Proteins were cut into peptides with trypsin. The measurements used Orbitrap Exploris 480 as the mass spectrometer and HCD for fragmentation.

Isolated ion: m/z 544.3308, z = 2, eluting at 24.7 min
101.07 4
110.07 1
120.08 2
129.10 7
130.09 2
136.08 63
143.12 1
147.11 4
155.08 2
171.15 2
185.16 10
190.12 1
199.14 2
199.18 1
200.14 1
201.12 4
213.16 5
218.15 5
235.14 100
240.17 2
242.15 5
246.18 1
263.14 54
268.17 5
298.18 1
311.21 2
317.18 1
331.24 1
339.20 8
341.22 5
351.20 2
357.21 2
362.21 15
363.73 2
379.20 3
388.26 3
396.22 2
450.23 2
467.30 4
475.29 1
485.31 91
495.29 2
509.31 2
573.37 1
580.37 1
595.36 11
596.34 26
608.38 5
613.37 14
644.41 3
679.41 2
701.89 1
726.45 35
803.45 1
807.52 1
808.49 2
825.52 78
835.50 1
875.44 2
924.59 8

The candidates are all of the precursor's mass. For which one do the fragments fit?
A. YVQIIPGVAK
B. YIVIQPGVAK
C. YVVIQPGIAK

The answer is YVVIQPGIAK, option C. Counting the matched b and y ions gives 5 for A, 3 for B and 13 for C.

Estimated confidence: almost certain, 99%
Fragment assignments:
m/z 235.14: a2
m/z 485.31: y5
m/z 825.52: y8
m/z 136.08: Y immonium
m/z 263.14: b2
m/z 726.45: y7
m/z 596.34: y6-NH3
m/z 362.21: b3
m/z 613.37: y6
m/z 185.16: int. VI-CO
m/z 924.59: y9
m/z 339.20: int. IQP
m/z 129.10: y1-H2O
m/z 213.16: int. VI
m/z 341.22: int. VIQ
m/z 218.15: y2
m/z 268.17: int. PGI
m/z 242.15: int. IQ
m/z 147.11: y1
m/z 201.12: y2-NH3
m/z 101.07: Q immonium
m/z 388.26: y4
m/z 171.15: int. VV-CO
m/z 808.49: y8-NH3
m/z 199.14: int. VV
m/z 130.09: y1-NH3
m/z 155.08: int. PG
m/z 363.73: y7²⁺
m/z 396.22: int. IQPG
m/z 331.24: y3
m/z 200.14: y2-H2O
m/z 475.29: b4